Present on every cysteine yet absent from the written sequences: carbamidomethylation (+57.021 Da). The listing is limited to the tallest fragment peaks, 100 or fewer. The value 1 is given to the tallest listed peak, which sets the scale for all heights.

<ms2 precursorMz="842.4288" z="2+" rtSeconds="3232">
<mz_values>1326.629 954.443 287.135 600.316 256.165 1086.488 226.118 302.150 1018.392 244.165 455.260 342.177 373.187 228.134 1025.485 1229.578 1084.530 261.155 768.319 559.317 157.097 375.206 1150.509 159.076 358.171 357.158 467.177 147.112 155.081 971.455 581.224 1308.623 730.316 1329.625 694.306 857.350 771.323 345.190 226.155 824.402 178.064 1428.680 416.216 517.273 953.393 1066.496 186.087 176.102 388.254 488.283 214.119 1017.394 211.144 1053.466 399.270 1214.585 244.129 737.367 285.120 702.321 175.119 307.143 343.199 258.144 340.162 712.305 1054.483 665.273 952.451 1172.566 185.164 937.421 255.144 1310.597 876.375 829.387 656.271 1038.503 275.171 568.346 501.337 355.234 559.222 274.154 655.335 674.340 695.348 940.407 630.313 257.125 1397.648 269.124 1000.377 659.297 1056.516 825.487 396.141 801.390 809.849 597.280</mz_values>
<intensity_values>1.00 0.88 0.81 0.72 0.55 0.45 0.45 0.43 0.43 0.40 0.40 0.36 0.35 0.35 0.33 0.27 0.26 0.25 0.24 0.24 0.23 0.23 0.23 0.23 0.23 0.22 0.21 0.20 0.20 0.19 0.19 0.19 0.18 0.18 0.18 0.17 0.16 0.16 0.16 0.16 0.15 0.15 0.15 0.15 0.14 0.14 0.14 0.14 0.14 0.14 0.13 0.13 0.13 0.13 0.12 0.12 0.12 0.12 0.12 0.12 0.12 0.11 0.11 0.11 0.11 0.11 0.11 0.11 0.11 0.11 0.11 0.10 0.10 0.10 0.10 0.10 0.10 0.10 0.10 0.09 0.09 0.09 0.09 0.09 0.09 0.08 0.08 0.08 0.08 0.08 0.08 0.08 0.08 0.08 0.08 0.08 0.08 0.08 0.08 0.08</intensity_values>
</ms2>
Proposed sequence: GVVVDKDFSHPQMPK
How sure: firm, 99%
Next best: none
Chemical formula: C75H118N20O22S; Monoisotopic mass: 1682.8450 Da; Error: -1.2 ppm; Matched intensity: 27%; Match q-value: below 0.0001; Source protein: T-complex protein 1 subunit epsilon (g.34502, A0A1B6GHV6); Position in protein: 228-242; Neutral mass: 1682.843 Da
Peaks accounted for: {"y1": 147.112, "b2": 157.097, "y2-H2O": 226.155, "y2": 244.165, "b3": 256.165, "internal-VDK": 343.199, "b4": 355.234, "internal-PQM": 357.158, "y3": 375.206, "y5": 600.316, "b12^2+": 655.335, "y6": 737.367, "y7": 824.402, "y8-NH3": 954.443, "b10": 1084.530, "y9": 1086.488, "y10": 1214.585, "y11": 1329.625, "y12": 1428.680}

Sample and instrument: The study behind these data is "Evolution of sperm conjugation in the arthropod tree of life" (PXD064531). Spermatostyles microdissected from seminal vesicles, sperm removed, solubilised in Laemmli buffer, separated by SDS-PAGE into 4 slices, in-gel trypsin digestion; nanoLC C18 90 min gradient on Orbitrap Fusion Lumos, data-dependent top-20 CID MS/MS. The sample: organism: Cuerna striata; material: spermatostyles (pooled from several males); extract: SDS-PAGE gel slice, in-gel tryptic digest; fraction: gel slice 3. The peptides come from proteins digested with trypsin. Recorded on Orbitrap Fusion Lumos.